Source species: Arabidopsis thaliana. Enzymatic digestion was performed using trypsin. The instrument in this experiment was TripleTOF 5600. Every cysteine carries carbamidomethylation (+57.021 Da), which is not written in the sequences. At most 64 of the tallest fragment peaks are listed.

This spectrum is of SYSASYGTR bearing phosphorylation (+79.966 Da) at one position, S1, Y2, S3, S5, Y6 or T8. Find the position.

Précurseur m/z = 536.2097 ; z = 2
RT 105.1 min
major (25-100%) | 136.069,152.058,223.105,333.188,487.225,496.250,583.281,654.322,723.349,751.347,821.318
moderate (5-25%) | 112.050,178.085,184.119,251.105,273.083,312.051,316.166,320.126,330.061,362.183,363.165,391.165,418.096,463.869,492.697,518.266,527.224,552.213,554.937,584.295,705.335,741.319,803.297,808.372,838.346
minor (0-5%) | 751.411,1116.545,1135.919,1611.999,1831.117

Result: site S3, SYS[Phospho]ASYGTR. b2 at 251.105 and y7 at 821.318: consistent with S3, not with Y2. Evidence: b2 at 251.105, y8++ at 492.697 and y7 at 821.318. Fits S3. Does not fit S1. Putting the modification on S3 matches b3 at 418.096, y5 at 583.281 and y6 at 654.322; putting it on S5 does not.

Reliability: confident, 99%
Identified fragments: {"y7-H3PO4": 723.349, "a2": 223.105, "y6": 654.322, "y5": 583.281, "y3": 333.188, "y7": 821.318, "y4": 496.250, "parent-H3PO4++": 487.225, "b2": 251.105, "b3-H3PO4": 320.126, "b3": 418.096, "b4-H3PO4": 391.165, "y3-NH3": 316.166, "y7-H2O": 803.297, "y8++": 492.697}